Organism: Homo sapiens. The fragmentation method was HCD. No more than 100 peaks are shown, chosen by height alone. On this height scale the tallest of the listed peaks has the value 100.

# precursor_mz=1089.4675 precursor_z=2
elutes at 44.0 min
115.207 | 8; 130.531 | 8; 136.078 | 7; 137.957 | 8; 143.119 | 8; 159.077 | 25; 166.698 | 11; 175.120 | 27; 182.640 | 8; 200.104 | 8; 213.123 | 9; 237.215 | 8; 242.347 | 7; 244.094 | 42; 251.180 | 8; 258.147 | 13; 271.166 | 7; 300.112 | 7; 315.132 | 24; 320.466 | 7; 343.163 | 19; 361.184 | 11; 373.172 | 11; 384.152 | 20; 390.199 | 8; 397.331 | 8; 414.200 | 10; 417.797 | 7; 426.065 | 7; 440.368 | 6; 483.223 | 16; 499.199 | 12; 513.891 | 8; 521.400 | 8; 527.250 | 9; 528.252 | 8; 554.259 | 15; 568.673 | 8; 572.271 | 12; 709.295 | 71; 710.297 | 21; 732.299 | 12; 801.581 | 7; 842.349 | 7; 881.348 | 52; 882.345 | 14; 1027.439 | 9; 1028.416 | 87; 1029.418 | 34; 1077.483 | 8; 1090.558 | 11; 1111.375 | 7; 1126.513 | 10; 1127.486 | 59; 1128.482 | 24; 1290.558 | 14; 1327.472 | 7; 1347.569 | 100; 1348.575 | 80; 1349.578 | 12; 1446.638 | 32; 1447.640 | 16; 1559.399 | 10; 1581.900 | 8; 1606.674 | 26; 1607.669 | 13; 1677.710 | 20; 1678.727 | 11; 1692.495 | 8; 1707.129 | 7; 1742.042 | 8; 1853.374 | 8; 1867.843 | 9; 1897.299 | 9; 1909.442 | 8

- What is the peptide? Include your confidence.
  SAVDQAC(cam)VGYVFGDSTC(cam)GQ(deam)R
Conf.: confident
Other candidates: none in contention

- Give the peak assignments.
  1347.569,y12
1028.416,y9
1348.575,y12 iso1
709.295,y6
1127.486,y10
881.348,y8
244.094,DQ internal
1029.418,y9 iso1
1446.638,y13
175.120,y1
1606.674,y14
159.077,b2
1128.482,y10 iso1
315.132,DQA internal
710.297,y6 iso1
1677.710,y15
343.163,VDQ internal
483.223,b5-H2O
1447.640,y13 iso1
554.259,b6-H2O
1290.558,y11
882.345,y8 iso1
258.147,b3
1607.669,y14 iso1
732.299,b7
1349.578,y12 iso2
572.271,b6
373.172,b4
1678.727,y15 iso1
361.184,y3
414.200,AVDQ internal
200.104,QA internal
136.078,Imm-Y

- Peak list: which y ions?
  y1, y3, y6, y8, y9, y10, y11, y12, y13, y14 and y15.